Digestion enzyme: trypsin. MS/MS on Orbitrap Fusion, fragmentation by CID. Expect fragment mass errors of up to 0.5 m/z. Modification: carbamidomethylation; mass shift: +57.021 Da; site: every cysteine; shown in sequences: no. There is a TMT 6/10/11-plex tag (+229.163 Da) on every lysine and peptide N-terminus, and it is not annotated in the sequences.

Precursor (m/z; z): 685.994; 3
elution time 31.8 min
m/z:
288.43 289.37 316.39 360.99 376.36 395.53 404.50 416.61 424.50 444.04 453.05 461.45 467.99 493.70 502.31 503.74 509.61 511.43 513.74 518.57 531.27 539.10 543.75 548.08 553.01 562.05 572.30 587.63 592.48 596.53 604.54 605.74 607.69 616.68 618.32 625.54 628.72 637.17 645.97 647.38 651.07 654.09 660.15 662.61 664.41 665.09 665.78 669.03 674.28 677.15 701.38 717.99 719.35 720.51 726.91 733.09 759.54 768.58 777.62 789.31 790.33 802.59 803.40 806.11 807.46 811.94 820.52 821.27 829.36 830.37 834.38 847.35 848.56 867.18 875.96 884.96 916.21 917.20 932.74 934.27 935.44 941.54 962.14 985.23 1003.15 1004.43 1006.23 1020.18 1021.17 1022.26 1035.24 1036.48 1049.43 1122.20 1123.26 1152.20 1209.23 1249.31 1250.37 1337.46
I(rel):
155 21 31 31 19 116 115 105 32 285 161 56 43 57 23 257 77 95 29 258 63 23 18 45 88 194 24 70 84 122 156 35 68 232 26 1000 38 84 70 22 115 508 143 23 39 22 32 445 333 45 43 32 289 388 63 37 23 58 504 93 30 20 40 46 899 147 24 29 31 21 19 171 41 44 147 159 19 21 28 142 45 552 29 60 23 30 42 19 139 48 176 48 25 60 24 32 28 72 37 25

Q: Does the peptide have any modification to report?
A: No.

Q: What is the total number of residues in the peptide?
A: 17 amino acid residues.

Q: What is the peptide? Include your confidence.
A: SGSMQSPMSSQDTSQLR
Estimated probability: 0.99

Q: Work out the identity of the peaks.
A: 288.43 is y2, 404.50 is b6++, 461.45 is b3, 467.99 is y8++, 511.43 is y9++, 518.57 is b8++, 553.01 is b9-H2O++, 562.05 is b9++, 592.48 is b4, 596.53 is b10-H2O++, 604.54 is y5, 625.54 is y11++, 669.03 is y12++, 701.38 is y6-H2O, 719.35 is y6, 720.51 is b5, 733.09 is y13++, 777.62 is b13++, 789.31 is b6-H2O or y14-H2O++, 807.46 is b6, 811.94 is b14-H2O++, 847.35 is y7, 875.96 is b15-H2O++, 884.96 is b15++, 934.27 is y8, 935.44 is y8 iso1, 941.54 is b16++

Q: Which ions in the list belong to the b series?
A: b3, b4, b5, b6, b8, b9, b13, b15 and b16.

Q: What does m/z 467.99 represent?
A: The identity of the m/z 467.99 peak is y8++: the last 8 residues (SQDTSQLR), charge 2+.